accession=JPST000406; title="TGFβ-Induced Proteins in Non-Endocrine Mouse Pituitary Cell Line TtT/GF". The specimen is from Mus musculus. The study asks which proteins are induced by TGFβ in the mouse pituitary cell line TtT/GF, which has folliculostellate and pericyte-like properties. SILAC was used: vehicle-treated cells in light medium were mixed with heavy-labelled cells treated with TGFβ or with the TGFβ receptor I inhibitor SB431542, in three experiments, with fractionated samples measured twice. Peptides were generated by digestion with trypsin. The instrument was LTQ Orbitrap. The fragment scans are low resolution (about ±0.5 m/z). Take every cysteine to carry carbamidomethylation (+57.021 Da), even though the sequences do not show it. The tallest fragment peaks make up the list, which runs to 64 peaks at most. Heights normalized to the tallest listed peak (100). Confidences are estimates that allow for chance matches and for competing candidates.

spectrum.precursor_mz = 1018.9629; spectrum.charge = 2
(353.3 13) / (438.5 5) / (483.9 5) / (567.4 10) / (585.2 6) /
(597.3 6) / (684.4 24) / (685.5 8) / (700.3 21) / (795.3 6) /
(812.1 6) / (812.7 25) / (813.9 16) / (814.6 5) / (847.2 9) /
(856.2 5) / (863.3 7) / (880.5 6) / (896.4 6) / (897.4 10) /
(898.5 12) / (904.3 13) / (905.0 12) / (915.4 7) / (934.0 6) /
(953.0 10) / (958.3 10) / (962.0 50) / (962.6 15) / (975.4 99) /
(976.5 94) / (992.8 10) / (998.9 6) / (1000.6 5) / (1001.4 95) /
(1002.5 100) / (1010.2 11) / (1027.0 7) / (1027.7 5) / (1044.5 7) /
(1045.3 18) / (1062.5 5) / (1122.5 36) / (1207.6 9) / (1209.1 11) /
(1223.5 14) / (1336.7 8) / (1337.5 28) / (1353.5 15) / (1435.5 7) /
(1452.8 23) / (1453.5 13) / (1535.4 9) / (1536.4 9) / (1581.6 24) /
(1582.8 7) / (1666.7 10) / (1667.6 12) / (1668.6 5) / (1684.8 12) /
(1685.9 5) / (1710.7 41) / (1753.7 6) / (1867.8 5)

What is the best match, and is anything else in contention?
NPDEEDNTFYQSLMSLK(+6)
ID confidence: 0.99
Lower-ranked matches: nothing close

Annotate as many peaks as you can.
y3 = 353.3, b5 = 585.2, y5 = 597.3, y6 = 684.4, y6 isotope = 685.5, b6 = 700.3, y7-NH3 = 795.3, y14++ = 856.2, b8-H2O = 897.4, b8 = 915.4, y16-H2O++ = 953.0, y16++ = 962.0, y8 = 975.4, p-H2O++ = 1010.2, b9-H2O = 1044.5, b9-NH3 = 1045.3, b9 = 1062.5, y9 = 1122.5, b10-H2O = 1207.6, y10 = 1223.5, y11 = 1337.5, b11 = 1353.5, y12-NH3 = 1435.5, y12 = 1452.8, y13 = 1581.6, b14-H2O = 1666.7, b14-NH3 = 1667.6, b14-NH3 isotope = 1668.6, b14 = 1684.8, b14 isotope = 1685.9, y14 = 1710.7, b15-H2O = 1753.7, b16-NH3 = 1867.8